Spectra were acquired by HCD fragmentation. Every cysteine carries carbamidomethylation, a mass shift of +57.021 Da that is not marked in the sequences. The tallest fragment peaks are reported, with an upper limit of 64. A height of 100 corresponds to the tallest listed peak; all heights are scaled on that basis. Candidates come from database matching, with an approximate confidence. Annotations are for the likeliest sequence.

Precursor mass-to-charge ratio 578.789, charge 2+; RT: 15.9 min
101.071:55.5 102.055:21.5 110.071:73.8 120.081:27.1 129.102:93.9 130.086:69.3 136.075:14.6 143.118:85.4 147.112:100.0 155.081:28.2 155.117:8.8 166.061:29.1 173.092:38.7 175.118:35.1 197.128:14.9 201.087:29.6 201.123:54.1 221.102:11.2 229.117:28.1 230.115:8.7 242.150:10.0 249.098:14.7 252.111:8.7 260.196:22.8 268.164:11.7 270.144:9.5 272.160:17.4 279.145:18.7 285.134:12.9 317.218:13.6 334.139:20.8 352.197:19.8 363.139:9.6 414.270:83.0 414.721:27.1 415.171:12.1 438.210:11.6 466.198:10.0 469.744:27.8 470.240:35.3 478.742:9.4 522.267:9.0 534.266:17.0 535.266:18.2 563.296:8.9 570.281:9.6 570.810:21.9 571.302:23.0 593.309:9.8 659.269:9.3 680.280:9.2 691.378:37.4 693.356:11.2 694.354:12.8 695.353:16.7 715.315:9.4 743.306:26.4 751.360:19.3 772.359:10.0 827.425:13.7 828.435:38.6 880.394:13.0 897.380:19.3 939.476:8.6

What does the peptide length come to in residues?
Peptide length = 10 residues.

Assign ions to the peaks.
Q immonium at 101.071, E immonium at 102.055, H immonium at 110.071, y1-H2O at 129.102, y1-NH3 at 130.086, Y immonium at 136.075, y1 at 147.112, internal PG at 155.081, a2 at 173.092, b2 at 201.087, internal HN at 252.111, y2 at 260.196, internal PGI at 268.164, y3 at 317.218, y4 at 414.270, y7++ at 414.721, internal HNY at 415.171, a4 at 438.210, b4 at 466.198, y8-NH3++ at 470.240, y9-H2O++ at 534.266, prec-NH3++ at 570.281, y6 at 691.378, a6 at 715.315, b6 at 743.306, y7 at 828.435, b8 at 897.380

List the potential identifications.
#1 AEQHNYPGIK - very strong

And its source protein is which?
Cytoskeleton-associated protein 2-like (CKAP2L, Q8IYA6), residues 654 to 663.

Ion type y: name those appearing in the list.
y1, y2, y3, y4, y6 and y7.

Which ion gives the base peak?
The ion y1 accounts for m/z 147.112: the last residue (K), charge 1+.